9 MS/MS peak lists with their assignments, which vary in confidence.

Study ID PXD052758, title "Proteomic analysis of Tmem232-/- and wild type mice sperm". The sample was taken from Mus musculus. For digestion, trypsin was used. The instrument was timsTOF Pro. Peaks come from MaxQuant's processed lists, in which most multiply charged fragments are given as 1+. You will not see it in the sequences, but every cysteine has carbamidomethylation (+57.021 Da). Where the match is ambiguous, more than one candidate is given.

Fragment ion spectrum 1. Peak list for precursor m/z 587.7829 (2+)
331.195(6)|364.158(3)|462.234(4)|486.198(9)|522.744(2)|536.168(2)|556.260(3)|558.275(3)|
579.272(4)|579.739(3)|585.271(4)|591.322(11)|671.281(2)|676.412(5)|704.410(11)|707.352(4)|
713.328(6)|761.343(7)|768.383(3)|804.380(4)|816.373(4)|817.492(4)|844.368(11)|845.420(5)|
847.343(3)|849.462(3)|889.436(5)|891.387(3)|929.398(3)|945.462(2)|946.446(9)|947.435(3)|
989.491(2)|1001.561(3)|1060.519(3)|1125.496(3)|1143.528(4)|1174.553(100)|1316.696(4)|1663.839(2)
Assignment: unknown

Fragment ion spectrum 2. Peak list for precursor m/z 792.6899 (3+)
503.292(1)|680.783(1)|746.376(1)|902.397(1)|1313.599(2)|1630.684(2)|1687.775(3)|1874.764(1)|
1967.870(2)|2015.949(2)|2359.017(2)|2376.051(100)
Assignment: NNYATMRPDSTEIDQDTINR, carrying a sodium ion in place of a proton (+21.982 Da) at an undetermined site
Confidence in the match: about even
Could also be: none
Assignments: 503.292 y4; 746.376 y6; 1313.599 y11; 1630.684 b14; 1967.870 y17-NH3; 2376.051 precursor

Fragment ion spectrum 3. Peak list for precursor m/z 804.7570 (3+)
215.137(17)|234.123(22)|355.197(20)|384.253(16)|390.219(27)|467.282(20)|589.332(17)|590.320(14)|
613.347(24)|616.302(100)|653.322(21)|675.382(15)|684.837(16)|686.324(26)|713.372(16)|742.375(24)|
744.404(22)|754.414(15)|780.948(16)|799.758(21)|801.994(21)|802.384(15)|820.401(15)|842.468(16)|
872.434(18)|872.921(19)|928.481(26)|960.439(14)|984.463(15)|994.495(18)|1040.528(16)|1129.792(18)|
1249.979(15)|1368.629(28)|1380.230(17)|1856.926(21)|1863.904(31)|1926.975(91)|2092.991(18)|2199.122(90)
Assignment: TLTGLALNFIFENSFKPEAGSR
Confidence in the match: highly likely
Could also be: none
Intensity explained: 34%; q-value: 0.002; Species: Mus musculus
Assignments: 215.137 b2; 355.197 b4-H2O; 616.302 y6; 684.837 y12++; 744.404 y7; 928.481 y16++; 1040.528 y19-NH3++; 1368.629 y12; 1926.975 y17

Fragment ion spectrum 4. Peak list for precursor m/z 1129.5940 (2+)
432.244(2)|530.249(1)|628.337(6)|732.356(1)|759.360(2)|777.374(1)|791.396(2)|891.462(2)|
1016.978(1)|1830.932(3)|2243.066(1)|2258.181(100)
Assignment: IISNN[Deamidated]LSNIEELKEIDADVK
Confidence in the match: less likely
Could also be: IISNNLSN[Deamidated]IEELKEIDADVK (less likely)
These differ only in where the modification sits.
Assignments (best match): 432.244 y4; 530.249 y5-NH3; 791.396 b14-NH3++; 1830.932 y16; 2258.181 precursor

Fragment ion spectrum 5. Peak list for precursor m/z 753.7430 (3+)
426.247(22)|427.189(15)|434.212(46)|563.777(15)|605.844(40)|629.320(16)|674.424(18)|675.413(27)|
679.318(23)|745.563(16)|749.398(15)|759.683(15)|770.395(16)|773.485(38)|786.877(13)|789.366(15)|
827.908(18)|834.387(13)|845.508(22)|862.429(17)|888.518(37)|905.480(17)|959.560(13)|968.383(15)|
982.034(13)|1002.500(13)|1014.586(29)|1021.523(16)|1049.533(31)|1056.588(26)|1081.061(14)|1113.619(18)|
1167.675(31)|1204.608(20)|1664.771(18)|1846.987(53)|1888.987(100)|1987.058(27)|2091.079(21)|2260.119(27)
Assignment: VATVPQHATSGPGPADVSK[Carbamyl]VVAK
Confidence in the match: less likely
Could also be: none
Assignments: 434.212 int. PQHA; 605.844 y12++; 674.424 y6; 773.485 y7; 827.908 b18-H2O++; 888.518 y8; 905.480 b9; 959.560 y9; 1021.523 b21++; 1049.533 b11; 1056.588 y10; 1113.619 y11; 1888.987 y19

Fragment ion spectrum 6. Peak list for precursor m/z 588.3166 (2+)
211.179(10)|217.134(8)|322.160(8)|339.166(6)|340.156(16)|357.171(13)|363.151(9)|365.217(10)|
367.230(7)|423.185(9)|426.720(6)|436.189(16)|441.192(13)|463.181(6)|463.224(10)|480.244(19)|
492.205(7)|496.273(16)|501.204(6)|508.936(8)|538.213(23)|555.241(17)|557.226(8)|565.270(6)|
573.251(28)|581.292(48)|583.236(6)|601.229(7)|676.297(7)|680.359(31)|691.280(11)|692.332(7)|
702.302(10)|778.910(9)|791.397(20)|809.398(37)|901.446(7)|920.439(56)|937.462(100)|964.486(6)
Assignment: [Delta:H(2)C(2)]-LVQEVTDFAK
Confidence in the match: highly likely
Could also be: none
Intensity explained: 56%; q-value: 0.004; Species: Mus musculus
Assignments: 211.179 a2; 365.217 y3; 367.230 b3; 463.224 y4-NH3; 480.244 y4; 496.273 b4; 581.292 y5; 680.359 y6; 791.397 y7-H2O; 809.398 y7; 920.439 y8-NH3; 937.462 y8

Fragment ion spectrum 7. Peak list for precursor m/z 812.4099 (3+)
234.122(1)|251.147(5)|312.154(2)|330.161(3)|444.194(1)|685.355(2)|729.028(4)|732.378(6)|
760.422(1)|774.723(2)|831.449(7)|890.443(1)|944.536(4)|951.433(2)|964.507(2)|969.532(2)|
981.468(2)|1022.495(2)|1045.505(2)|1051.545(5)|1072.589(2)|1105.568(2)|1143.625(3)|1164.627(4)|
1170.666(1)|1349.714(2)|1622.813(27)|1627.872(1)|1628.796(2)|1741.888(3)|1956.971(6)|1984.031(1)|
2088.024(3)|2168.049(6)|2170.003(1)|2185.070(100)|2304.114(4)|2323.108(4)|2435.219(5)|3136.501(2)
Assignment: LHPMSQLSAAITVLNNESNFAR with a sodium ion in place of a proton (+21.982 Da) (unlocalised)
Confidence in the match: about even
Could also be: none
Assignments: 251.147 b2; 729.028 y20+++; 1349.714 b13; 1628.796 y15; 1741.888 y16; 1956.971 y18; 2088.024 y19; 2168.049 y20-NH3; 2185.070 y20; 2304.114 y21-H2O; 2435.219 precursor

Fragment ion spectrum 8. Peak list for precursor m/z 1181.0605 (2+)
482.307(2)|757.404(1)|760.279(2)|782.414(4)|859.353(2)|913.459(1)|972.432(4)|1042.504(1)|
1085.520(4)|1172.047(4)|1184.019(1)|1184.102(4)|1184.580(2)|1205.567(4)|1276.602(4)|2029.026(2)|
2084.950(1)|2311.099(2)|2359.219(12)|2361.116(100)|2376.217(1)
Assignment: AM[Oxidation]DPEAEVLLAYEMN[Deamidated]GQPLPR
Confidence in the match: more likely than not
Could also be: AMDP[Oxidation]EAEVLLAYEMN[Deamidated]GQPLPR (less likely)
These differ only in where the modification sits.
Species: Mus musculus
Assignments (best match): 482.307 y4; 760.279 b7; 782.414 y7; 859.353 b8; 913.459 y8; 972.432 b9; 1042.504 y9; 1085.520 b10; 1172.047 precursor-H2O++; 1205.567 y10; 1276.602 y11; 2361.116 precursor

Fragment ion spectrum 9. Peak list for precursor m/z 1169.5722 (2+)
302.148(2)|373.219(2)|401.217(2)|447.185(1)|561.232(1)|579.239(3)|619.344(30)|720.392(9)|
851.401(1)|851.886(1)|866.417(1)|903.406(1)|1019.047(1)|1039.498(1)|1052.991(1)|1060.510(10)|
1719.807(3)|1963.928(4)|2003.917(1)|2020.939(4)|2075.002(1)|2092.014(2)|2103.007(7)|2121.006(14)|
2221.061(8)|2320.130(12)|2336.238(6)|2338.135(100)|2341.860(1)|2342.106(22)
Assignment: FTDTNPQVYHQSSLTPFGVTV
Confidence in the match: highly likely
Could also be: none
Intensity explained: 75%; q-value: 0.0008; Species: Mus musculus
Assignments: 302.148 int. PFG; 401.217 int. PFGV; 447.185 b4-H2O; 561.232 b5-H2O; 579.239 b5; 619.344 y6; 720.392 y7; 851.401 b15-H2O++; 851.886 b15-NH3++; 903.406 b8; 1060.510 b19++; 1719.807 b15; 1963.928 b17; 2003.917 b18-NH3; 2020.939 b18; 2103.007 b19-NH3; 2221.061 b20; 2338.135 precursor